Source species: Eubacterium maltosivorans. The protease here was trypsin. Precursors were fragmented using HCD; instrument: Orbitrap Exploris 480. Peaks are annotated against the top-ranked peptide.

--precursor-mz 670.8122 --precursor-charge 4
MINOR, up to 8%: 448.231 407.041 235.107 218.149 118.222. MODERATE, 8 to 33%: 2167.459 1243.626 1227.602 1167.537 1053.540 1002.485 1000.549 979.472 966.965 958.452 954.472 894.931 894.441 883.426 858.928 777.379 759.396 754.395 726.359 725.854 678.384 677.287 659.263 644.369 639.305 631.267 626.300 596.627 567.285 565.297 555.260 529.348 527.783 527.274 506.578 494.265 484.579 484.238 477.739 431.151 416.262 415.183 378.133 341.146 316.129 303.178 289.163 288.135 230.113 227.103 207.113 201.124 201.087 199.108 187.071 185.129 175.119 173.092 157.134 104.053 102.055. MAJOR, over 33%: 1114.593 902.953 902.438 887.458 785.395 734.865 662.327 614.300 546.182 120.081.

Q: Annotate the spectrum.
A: 175.119 is y(1) | 289.163 is y(2) | 555.260 is y(4) | 626.300 is y(5) | 754.395 is y(6) | 883.426 is y(7) | 954.472 is y(8) | 477.739 is y(8)(2+) | 1053.540 is y(9) | 527.274 is y(9)(2+) | 1227.602 is y(10) | 614.300 is y(10)(2+) | 734.865 is y(12)(2+) | 785.395 is y(13)(2+) | 858.928 is y(14)(2+) | 902.438 is y(15)(2+) | 966.965 is y(16)(2+) | 1002.485 is y(17)(2+) | 187.071 is b(2) | 677.287 is b(6) | 662.327 is y(11)-NH3(2+) | 725.854 is y(12)-H2O(2+) | 726.359 is y(12)-NH3(2+) | 958.452 is y(16)-NH3(2+) | 316.129 is b(3)-H2O | 431.151 is b(4)-H2O | 546.182 is b(5)-H2O | 659.263 is b(6)-H2O | 102.055 is a(1) | 157.134 is IA-CO internal | 173.092 is AE-CO internal | 185.129 is IA internal | 201.087 is AE internal | 207.113 is SF-CO internal | 230.113 is TQ internal | 235.107 is SF internal | 288.135 is IC(pam) internal | 415.183 is DDIA internal | 120.081 is F immonium

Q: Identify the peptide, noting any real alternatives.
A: EGFDDIAESFTQIC(pam)VAEKAHENR (confidence 0.90)

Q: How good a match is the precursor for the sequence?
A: m/z (calc) = 670.8132; error = -1.4 ppm.

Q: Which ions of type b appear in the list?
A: b2 and b6.